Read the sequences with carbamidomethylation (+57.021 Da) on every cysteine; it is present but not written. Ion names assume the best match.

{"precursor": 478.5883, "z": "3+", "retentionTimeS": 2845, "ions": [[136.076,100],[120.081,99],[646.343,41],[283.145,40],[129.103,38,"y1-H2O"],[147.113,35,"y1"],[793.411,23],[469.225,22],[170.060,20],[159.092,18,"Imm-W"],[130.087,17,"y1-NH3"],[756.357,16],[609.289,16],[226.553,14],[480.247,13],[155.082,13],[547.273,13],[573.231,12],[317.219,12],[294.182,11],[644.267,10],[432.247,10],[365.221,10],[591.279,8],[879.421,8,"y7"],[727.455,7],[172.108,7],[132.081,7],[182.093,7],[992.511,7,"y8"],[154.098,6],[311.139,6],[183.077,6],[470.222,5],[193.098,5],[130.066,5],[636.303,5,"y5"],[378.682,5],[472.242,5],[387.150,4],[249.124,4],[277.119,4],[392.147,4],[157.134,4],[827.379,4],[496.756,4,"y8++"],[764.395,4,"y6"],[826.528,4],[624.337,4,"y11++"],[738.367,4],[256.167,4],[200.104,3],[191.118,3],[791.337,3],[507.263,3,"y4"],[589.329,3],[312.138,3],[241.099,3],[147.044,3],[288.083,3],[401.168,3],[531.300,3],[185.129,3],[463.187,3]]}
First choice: WAAILDKETCVK
Confidence in the match: very likely, 90%
Also possible: none
PTMs: only the fixed ones
Calculated monoisotopic mass: 1432.7384 Da
Matched intensity: 18%
Peptide ends: one end was not made by the enzyme
Residues whose order the peaks leave open: A2-I4, T9-V11

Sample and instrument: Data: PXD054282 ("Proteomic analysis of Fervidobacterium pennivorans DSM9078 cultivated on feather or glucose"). organism=Fervidobacterium pennivorans DSM 9078. Conditions of this sample: strain: DSM 9078; genome: CP003260. The protease here was trypsin. The measurements were made on Orbitrap Exploris 480.